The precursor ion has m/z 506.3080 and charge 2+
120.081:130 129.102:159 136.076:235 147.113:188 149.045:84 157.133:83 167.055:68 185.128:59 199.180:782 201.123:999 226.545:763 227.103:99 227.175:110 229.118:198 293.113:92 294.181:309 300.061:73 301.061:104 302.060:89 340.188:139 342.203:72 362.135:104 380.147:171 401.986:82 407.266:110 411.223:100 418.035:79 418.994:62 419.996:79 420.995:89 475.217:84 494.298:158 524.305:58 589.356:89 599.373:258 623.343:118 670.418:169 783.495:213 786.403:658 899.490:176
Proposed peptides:
  DIIAPELIK | 98%
Modifications: none
Calculated monoisotopic mass: 1010.6012 Da
Intensity explained: 32%
Bond coverage: 4 of 8
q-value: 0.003
Specificity: one end was not made by the enzyme
Stretches of unproven order: D1-I2, P5-I8
Fragment matches:
m/z 201.123: a2
m/z 599.373: y5
m/z 783.495: y7
m/z 229.118: b2
m/z 147.113: y1
m/z 670.418: y6
m/z 129.102: y1-H2O
m/z 340.188: PEL internal
m/z 411.223: IAPE internal
m/z 342.203: b3

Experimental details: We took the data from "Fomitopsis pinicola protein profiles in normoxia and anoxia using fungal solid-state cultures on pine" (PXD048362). Sample species: Fomitopsis pinicola. Digestion enzyme: trypsin. The experiment used Orbitrap Exploris 480 as its mass spectrometer.